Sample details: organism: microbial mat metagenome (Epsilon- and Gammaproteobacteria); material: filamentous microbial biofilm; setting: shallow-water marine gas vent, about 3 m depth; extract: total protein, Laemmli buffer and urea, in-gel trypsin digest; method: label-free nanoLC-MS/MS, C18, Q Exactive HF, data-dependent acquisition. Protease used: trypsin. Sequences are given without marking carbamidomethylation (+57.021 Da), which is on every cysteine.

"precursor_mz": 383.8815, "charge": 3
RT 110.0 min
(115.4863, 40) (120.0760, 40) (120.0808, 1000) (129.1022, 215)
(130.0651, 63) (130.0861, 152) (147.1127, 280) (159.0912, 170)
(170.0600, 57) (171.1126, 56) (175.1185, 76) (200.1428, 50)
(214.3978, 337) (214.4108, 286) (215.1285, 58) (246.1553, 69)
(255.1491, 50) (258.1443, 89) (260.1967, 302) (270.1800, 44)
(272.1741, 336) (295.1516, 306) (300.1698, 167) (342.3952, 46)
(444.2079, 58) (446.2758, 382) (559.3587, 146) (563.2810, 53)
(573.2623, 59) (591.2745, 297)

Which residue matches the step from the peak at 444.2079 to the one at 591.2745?
A gap of 147.0666 fits phenylalanine (F), residue mass 147.0684.

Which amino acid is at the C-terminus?
Residue: lysine (K).

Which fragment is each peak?
120.0808 imm(F)
129.1022 y1-H2O
130.0861 y1-NH3
147.1127 y1
159.0912 imm(W)
215.1285 y3-NH3(2+)
258.1443 b2
260.1967 y2
272.1741 int(LW-CO)
300.1698 int(LW)
444.2079 b4
446.2758 y3
559.3587 y4
563.2810 a5
573.2623 b5-H2O
591.2745 b5

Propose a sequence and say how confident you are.
#1 KEEGFLWLK	firm

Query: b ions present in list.
b2, b4 and b5.

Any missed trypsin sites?
1 found, after K1.

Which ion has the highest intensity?
What appears at m/z 120.0808 is imm(F), namely the immonium ion of phenylalanine.

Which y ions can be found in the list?
y1, y2, y3 and y4.